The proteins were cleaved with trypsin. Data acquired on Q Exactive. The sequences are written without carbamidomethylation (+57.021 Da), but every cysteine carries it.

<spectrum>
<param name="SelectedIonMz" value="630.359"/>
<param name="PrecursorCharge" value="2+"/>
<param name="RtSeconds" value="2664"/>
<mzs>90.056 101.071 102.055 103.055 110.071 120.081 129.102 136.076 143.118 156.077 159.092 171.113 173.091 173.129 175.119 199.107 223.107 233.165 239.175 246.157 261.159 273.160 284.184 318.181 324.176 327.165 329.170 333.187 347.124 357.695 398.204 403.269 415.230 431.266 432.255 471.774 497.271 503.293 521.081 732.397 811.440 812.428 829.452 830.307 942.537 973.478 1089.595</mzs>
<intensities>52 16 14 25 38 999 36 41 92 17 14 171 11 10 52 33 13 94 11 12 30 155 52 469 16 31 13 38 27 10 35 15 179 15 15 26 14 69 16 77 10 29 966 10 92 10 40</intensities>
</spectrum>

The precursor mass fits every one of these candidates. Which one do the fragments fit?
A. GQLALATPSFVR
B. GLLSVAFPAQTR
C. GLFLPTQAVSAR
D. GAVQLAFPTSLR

The answer is C. The number of matched b and y ions is 1 for A, 3 for B, 14 for C and 1 for D.

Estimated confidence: near certain
Labelled peaks: {"175.12": "y1", "246.16": "y2", "333.19": "y3", "432.26": "y4", "503.29": "y5", "732.40": "y7", "829.45": "y8", "415.23": "y8²⁺", "942.54": "y9", "471.77": "y9²⁺", "1089.60": "y10", "171.11": "b2", "318.18": "b3", "431.27": "b4", "357.70": "y7-H2O²⁺", "812.43": "y8-NH3", "811.44": "b8-NH3", "143.12": "a2", "403.27": "a4", "199.11": "internal PT", "233.17": "internal LF-CO", "261.16": "internal LF", "327.17": "internal PTQ", "398.20": "internal PTQA", "497.27": "internal PTQAV", "101.07": "Q immonium", "120.08": "F immonium"}